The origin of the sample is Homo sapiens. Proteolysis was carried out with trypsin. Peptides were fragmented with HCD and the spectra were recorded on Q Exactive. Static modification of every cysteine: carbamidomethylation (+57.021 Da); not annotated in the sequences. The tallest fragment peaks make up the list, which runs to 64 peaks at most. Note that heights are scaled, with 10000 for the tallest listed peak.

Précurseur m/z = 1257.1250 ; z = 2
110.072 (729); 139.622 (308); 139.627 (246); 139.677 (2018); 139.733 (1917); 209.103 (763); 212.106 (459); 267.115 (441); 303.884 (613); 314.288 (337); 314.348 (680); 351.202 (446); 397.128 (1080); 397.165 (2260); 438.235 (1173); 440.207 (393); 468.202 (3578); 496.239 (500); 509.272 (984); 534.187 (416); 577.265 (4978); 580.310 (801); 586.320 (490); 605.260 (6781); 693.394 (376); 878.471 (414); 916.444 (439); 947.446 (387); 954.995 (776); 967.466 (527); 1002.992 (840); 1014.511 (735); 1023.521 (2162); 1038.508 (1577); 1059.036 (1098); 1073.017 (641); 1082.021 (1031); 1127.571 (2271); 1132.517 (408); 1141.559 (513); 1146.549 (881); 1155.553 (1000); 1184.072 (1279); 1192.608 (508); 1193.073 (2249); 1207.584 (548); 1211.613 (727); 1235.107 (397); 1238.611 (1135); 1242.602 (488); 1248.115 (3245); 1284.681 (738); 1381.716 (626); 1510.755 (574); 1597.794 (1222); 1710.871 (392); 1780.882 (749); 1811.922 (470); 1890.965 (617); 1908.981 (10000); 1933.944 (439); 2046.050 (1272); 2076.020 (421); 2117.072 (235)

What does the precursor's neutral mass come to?
Result 2512.235 Da; calc: (m/z − 1.00728) × 2.

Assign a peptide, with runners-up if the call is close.
VCHAHPTLSEAFREANLAASFGK 99%

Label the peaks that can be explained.
351.202 [y3], 438.235 [y4], 509.272 [y5], 580.310 [y6], 693.394 [y7], 878.471 [y9], 1381.716 [y13], 1510.755 [y14], 1597.794 [y15], 1710.871 [y16], 1811.922 [y17], 1908.981 [y18], 954.995 [y18^2+], 2046.050 [y19], 1023.521 [y19^2+], 2117.072 [y20], 1059.036 [y20^2+], 1127.571 [y21^2+], 1207.584 [y22^2+], 397.165 [b3], 468.202 [b4], 605.260 [b5], 916.444 [b8], 1132.517 [b10], 1933.944 [b17], 967.466 [b17^2+], 1002.992 [b18^2+], 2076.020 [b19], 1038.508 [b19^2+], 1082.021 [b20^2+], 1155.553 [b21^2+], 1184.072 [b22^2+], 1890.965 [y18-18], 1014.511 [y19-18^2+], 1073.017 [b20-18^2+], 1146.549 [b21-18^2+], 440.207 [a4], 577.265 [a5], 1248.115 [parent-18^2+], 209.103 [internal HA], 110.072 [immonium H]

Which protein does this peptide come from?
Dihydrolipoyl dehydrogenase, mitochondrial (DLD, P09622), residues 483 to 505.

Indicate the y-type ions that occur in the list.
y3, y4, y5, y6, y7, y9, y13, y14, y15, y16, y17, y18, y19, y20, y21 and y22.